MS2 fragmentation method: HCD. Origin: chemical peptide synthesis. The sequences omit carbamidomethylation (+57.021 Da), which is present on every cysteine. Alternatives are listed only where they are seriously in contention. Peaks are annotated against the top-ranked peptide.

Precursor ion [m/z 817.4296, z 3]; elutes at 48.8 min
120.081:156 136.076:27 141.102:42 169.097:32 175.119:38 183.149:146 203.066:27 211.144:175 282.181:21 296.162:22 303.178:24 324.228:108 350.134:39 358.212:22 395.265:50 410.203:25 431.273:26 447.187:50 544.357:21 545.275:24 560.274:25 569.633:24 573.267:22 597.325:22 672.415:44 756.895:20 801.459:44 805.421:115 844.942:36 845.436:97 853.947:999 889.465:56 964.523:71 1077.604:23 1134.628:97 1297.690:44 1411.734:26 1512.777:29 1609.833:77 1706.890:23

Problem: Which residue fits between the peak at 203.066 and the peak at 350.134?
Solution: That is a gap of 147.068, so it matches phenylalanine (F) (residue mass 147.068).

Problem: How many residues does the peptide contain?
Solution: 21 residues.

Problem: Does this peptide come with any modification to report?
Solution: No.

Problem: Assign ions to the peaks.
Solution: 175.119 y1 | 303.178 y2 | 431.273 y3 | 544.357 y4 | 672.415 y5 | 801.459 y6 | 964.523 y7 | 1077.604 y8 | 1134.628 y9 | 1297.690 y10 | 1411.734 y11 | 1512.777 y12 | 756.895 y12^2 | 1609.833 y13 | 805.421 y13^2 | 1706.890 y14 | 853.947 y14^2 | 889.465 y15^2 | 203.066 b2 | 350.134 b3 | 447.187 b4 | 560.274 b5 | 844.942 y14-H2O^2 | 845.436 y14-NH3^2 | 141.102 int. AP-CO | 169.097 int. AP | 183.149 int. PL-CO | 211.144 int. PL | 282.181 int. LAP | 296.162 int. PPT | 324.228 int. PLL | 358.212 int. FPL | 395.265 int. PLLA | 410.203 int. PPTN | 573.267 int. PPTNY | 120.081 imm F | 136.076 imm Y

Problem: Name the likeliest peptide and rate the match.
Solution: SDFPLLAPPTNYGLYEQLKQR
P(correct): 99%

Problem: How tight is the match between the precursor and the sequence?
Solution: Error +1.1 ppm vs. calculated m/z 817.4287.

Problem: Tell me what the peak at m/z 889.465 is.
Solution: mz=889.465; ion=y15^2; description=the last 15 residues (APPTNYGLYEQLKQR), charge 2+